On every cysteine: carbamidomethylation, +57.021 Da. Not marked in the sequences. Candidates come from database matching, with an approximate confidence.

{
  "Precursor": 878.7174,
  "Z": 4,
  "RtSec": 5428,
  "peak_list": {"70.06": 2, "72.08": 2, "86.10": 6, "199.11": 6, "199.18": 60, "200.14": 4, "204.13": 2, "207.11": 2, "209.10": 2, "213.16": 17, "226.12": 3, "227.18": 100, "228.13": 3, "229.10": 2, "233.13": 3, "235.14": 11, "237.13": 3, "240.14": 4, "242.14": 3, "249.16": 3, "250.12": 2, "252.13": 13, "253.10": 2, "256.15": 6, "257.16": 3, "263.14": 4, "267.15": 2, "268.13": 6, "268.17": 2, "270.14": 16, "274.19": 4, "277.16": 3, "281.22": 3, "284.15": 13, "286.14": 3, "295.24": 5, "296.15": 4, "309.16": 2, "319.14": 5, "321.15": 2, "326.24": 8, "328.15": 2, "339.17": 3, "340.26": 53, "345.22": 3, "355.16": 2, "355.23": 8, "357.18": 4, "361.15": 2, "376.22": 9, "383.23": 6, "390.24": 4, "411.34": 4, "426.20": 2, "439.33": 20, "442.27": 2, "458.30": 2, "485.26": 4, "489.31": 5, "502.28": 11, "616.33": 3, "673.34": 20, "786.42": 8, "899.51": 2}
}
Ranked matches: {"LLIVYPWTQRFFSSFGNLSSPTAILGNPMVR": 0.90}
Mods: none
Mass error: -2.3 ppm
Explained intensity: 80%
Bond coverage: 9 of 30
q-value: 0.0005
Neutral mass: 3510.840 Da
Residues the ladder does not order: Y5-A23, P28-M29, V30-R31
Labelled peaks:
274.19 → y2
502.28 → y4
616.33 → y5
673.34 → y6
786.42 → y7
899.51 → y8
227.18 → b2
340.26 → b3
439.33 → b4
257.16 → y2-NH3
485.26 → y4-NH3
199.18 → a2
199.11 → PT internal
200.14 → NL-CO internal
213.16 → IV internal
228.13 → NL internal
229.10 → PM internal
235.14 → VY-CO internal
252.13 → PTA-H2O internal
263.14 → VY internal
268.13 → SPT-H2O internal
270.14 → PTA internal
286.14 → SPT internal
326.24 → LIV internal
355.23 → AILG internal
357.18 → SPTA internal
376.22 → IVY internal
383.23 → PTAI internal
70.06 → imm. P
72.08 → imm. V
86.10 → imm. L/I

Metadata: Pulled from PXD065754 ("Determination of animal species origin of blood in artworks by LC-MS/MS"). Experimental condition: extract: tryptic peptide digest. Digestion protease: trypsin. For these measurements the instrument was timsTOF HT.